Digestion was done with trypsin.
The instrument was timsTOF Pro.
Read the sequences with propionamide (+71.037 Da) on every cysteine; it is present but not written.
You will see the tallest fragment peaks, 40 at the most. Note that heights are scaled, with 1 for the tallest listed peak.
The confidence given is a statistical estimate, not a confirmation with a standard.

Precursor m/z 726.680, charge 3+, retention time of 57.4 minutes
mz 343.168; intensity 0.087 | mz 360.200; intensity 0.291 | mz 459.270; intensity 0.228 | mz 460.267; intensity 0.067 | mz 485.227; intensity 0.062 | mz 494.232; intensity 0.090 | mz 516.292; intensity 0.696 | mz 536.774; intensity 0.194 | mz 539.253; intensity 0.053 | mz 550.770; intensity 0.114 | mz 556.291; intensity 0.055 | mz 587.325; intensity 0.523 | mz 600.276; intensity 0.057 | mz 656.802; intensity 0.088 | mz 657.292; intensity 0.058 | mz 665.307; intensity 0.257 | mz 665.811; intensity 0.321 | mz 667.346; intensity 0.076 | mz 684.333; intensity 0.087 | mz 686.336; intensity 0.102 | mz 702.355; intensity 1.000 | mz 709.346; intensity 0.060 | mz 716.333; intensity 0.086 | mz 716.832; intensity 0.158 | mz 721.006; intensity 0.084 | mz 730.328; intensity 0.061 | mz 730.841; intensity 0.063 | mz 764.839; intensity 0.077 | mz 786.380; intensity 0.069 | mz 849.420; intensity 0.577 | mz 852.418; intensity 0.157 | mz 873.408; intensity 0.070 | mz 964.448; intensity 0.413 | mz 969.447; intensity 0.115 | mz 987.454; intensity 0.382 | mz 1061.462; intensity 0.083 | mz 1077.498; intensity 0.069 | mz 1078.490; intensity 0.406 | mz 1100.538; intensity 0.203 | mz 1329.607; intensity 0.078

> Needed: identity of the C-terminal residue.
R (arginine).

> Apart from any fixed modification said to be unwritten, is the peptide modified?
Modified: yes (formylation on S14).

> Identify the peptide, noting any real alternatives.
LTGFHETSNINDFS[+27.9949]AGVANR
ID confidence: 90%

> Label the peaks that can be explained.
b6++ = 343.168 | y3 = 360.200 | y4 = 459.270 | b9-H2O++ = 485.227 | b9++ = 494.232 | y5 = 516.292 | b10++ = 550.770 | b5 = 556.291 | y6 = 587.325 | b12-NH3++ = 656.802 | b12++ = 665.307 | b12++ isotope = 665.811 | y7-H2O = 684.333 | y7 = 702.355 | prec-NH3+++ = 721.006 | b13-NH3++ = 730.328 | b7 = 786.380 | y8 = 849.420 | b8 = 873.408 | y9 = 964.448 | b9-H2O = 969.447 | b9 = 987.454 | y10-NH3 = 1061.462 | y10 = 1078.490 | b10 = 1100.538 | b12 = 1329.607

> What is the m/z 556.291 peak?
That peak, m/z 556.291, is b5: the first 5 residues (LTGFH), charge 1+.